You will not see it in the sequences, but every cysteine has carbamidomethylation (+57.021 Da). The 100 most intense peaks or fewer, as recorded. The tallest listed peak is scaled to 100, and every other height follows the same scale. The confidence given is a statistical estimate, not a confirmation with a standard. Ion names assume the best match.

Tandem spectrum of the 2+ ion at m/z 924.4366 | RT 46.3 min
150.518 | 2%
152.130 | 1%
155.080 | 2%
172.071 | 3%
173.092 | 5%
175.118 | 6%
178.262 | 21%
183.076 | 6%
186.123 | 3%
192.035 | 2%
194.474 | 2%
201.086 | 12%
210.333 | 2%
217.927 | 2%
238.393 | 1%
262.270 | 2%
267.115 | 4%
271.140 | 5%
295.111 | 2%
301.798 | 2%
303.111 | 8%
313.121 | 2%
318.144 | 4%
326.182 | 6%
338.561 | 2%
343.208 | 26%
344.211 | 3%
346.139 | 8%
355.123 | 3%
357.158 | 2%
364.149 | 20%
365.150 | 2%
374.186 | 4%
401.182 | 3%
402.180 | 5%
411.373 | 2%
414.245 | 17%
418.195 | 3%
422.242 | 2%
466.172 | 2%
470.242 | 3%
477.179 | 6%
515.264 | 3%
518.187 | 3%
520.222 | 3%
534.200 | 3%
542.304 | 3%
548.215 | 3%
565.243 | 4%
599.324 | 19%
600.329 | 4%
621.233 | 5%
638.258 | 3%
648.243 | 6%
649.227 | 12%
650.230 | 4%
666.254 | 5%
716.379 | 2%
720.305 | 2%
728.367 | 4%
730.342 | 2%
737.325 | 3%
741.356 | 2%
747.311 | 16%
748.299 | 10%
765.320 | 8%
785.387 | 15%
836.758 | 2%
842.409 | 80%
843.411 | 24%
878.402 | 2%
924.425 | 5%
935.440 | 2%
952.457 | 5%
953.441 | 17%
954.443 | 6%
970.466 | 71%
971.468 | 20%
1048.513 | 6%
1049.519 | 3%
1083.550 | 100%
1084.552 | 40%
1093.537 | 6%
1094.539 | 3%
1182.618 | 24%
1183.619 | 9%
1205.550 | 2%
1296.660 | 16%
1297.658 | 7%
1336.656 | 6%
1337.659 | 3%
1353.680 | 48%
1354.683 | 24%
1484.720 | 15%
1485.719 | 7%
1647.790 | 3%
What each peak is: y1 = 175.118, y3 = 343.208, y4 = 414.245, y5 = 542.304, y6 = 599.324, y7 = 728.367, y8 = 785.387, y9 = 842.409, y10 = 970.466, y11 = 1083.550, y12 = 1182.618, y13 = 1296.660, y14 = 1353.680, y15 = 1484.720, y16 = 1647.790, b2 = 201.086, b3 = 364.149, b6 = 666.254, b7 = 765.320, b8 = 878.402, y3-NH3 = 326.182, y10-H2O = 952.457, y10-NH3 = 953.441, y14-NH3 = 1336.656, b2-H2O = 183.076, b3-H2O = 346.139, b4-H2O = 477.179, b5-H2O = 534.200, b6-H2O = 648.243, b6-NH3 = 649.227, b7-H2O = 747.311, b7-NH3 = 748.299, a2 = 173.092, a6 = 638.258, a7 = 737.325, internal GN = 172.071, internal YM-CO = 267.115, internal GNV = 271.140, internal YM = 295.111, internal MGN = 303.111, internal MGNV = 402.180, internal YMGN = 466.172, y3 isotope = 344.211, b3 isotope = 365.150, y6 isotope = 600.329, b6-NH3 isotope = 650.230, y9 isotope = 843.411, y10-NH3 isotope = 954.443, y10 isotope = 971.468, y11 isotope = 1084.552, y12 isotope = 1183.619, y13 isotope = 1297.658, y14-NH3 isotope = 1337.659, y14 isotope = 1354.683, y15 isotope = 1485.719
Top hit: EAYMGNVLQGGEGQAPAR - almost certain
Molecular formula: C77H122N24O27S; Error: -2.5 ppm; Backbone bonds with an ion: 15 of 17; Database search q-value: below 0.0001; Measured neutral mass: 1846.859 Da; Stretches of unproven order: E1-A2, P16-A17

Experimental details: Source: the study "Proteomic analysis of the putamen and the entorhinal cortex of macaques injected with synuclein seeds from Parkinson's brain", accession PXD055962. Baboons were injected in the striatum with small or large alpha-synuclein proteopathic seeds purified from Parkinson's disease brains to study prion-like spreading in primates. Proteomics of the putamen (local) and entorhinal cortex (distant) was performed to assess temporal and spatial responses to seed injection. Recorded for this sample: organism: Papio (baboon). Digestion was done with trypsin. Mass spectrometer Orbitrap Fusion Lumos, fragmentation HCD.